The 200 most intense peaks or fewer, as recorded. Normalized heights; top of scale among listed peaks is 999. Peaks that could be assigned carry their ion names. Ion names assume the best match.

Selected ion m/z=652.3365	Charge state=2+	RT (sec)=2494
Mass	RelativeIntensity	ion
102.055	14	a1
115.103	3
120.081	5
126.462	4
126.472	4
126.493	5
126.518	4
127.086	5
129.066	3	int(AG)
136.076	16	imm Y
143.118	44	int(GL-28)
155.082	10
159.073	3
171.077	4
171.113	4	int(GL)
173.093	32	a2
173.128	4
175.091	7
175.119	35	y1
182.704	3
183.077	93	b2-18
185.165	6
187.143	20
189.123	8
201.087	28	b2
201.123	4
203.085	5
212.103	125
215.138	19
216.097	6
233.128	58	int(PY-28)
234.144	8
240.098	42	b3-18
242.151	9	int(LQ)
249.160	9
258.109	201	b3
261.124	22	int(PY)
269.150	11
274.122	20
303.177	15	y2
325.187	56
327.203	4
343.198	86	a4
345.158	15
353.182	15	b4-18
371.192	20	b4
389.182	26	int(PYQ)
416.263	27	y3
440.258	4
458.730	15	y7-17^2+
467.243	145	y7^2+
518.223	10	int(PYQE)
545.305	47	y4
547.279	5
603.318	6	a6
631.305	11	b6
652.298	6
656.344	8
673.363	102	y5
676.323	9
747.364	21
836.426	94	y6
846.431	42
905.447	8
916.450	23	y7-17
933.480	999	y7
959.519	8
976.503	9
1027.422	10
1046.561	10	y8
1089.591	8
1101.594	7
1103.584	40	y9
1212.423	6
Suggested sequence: EAGLPYQELQR
How sure: 99%
Modifications: none
Molecular formula: C57H90N16O19
Theoretical neutral mass: 1302.6568 Da
Precursor error: +1.3 ppm
Explained intensity: 81%
Cleavages seen: 9 of 10
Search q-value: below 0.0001
Protein match: Phospholipase (SMACR_01204, A0A8S8ZX26)
Protein positions: 540-550
Taxon: Sordaria macrospora
Precursor neutral mass: 1302.658 Da
Probably mixed in: AMAAIVAETAEAR [z=2] - 203.09 b2 | 274.12 b3 | 345.16 b4 | 547.28 y5 | 676.32 y6 | 747.36 y7 | 846.43 y8 | 959.52 y9 | 1101.59 y11

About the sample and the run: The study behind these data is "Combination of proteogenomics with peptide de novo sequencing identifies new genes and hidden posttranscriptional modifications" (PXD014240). Sample from Sordaria macrospora. Experimental condition: strain: R19027 (wild type); genotype: wild type; genome: PRJNA391581; material: mycelium; time: 7 days; medium: BMM liquid medium; method: trypsin digestion, pH 8. The sample was digested using trypsin.